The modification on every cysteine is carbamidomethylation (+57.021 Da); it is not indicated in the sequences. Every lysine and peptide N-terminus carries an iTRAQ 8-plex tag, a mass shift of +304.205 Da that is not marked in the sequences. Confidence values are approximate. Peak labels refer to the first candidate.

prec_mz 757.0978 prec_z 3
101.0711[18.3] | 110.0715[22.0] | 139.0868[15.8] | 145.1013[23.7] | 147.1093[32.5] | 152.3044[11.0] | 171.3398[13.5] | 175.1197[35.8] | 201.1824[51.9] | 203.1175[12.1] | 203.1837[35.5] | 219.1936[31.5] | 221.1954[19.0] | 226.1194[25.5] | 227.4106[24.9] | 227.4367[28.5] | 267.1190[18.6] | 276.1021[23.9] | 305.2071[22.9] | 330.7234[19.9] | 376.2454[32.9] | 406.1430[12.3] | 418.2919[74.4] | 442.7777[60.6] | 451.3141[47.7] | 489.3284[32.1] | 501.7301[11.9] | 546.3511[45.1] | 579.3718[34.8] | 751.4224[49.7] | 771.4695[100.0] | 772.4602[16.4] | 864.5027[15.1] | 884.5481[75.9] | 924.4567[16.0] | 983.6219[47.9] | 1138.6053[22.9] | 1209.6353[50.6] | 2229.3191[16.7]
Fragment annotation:
y1 451.3141
y3 579.3718
y5 751.4224
y6 864.5027
b1 418.2919
b2 489.3284
b3 546.3511
b5 771.4695
b6 884.5481
b7 983.6219
imm(Q) 101.0711
Likeliest peptide: LAGPQLVQM[+15.9949]FIGDGAK (0.99)
Chemical formula: C88[13C]14H169N25[15N]2O28S; Precursor error: -2.0 ppm; Bond coverage: 10 of 15

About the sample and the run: The sample was obtained from Capra hircus. Recorded for this sample: strain: Anhui white goat; material: ovary; itraq mix: prepubertal and pubertal ovaries. Enzyme used for proteolysis: trypsin. The peptides were measured on Q Exactive HF.